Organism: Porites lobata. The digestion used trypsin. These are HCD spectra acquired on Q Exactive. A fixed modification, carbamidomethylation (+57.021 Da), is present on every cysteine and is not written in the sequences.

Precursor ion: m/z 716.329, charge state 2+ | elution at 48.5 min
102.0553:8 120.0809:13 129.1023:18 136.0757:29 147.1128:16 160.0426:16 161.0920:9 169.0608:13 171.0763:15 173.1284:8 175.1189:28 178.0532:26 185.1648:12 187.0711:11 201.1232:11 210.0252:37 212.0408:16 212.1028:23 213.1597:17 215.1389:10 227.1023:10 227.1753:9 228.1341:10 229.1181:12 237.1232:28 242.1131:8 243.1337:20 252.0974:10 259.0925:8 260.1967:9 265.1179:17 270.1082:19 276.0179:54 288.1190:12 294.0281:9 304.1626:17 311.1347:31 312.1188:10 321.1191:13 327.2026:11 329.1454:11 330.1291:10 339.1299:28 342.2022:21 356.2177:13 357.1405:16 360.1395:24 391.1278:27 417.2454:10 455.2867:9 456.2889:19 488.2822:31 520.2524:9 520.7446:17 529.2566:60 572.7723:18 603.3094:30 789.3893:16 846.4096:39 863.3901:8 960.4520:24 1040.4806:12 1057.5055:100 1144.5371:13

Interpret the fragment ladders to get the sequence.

Neutral precursor mass: 1430.643 Da, from m/z 716.329 at charge 2+.

With water plus a proton (19.018) as the starting point, the y ladder from the C-terminus reads:
y1 175.1189: +156.1011 = R
y2 304.1626: +129.0437 = E
y3 417.2454: +113.0828 = L/I
y4 488.2822: +71.0368 = A
y5 603.3094: +115.0272 = D
y6 789.3893: +186.0799 = W
y7 846.4096: +57.0203 = G
y8 960.4520: +114.0424 = N
y9 1057.5055: +97.0535 = P
y10 1144.5371: +87.0316 = S
End of the y ladder to MH+: 287.11 = possibly T + W (order not shown)

b fragments, read from the N-terminus, starting with one proton (1.007):
b? 187.0711: +186.0638 = possibly W, or A + D, or E + G (order not shown)
b? 288.1190: +101.0479 = T

From these steps alone: <gap 186.0638>TSPNGWDALER. Any L could be I.

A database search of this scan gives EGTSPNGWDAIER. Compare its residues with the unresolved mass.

186.0638: EG, 186.064 by calculation
Total: 1430.643 Da calculated, 1430.643 Da from the precursor.

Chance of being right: 0.99
Peak identities:
* 102.0553 = a1
* 169.0608 = b2-H2O
* 175.1189 = y1
* 187.0711 = b2
* 212.1028 = int. PN
* 215.1389 = int. IE-CO
* 243.1337 = int. IE
* 270.1082 = b3-H2O
* 288.1190 = b3
* 304.1626 = y2
* 357.1405 = b4-H2O
* 417.2454 = y3
* 488.2822 = y4
* 520.2524 = y9-H2O++
* 520.7446 = y9-NH3++
* 529.2566 = y9++
* 572.7723 = y10++
* 603.3094 = y5
* 789.3893 = y6
* 846.4096 = y7
* 960.4520 = y8
* 1040.4806 = y9-NH3
* 1057.5055 = y9
* 1144.5371 = y10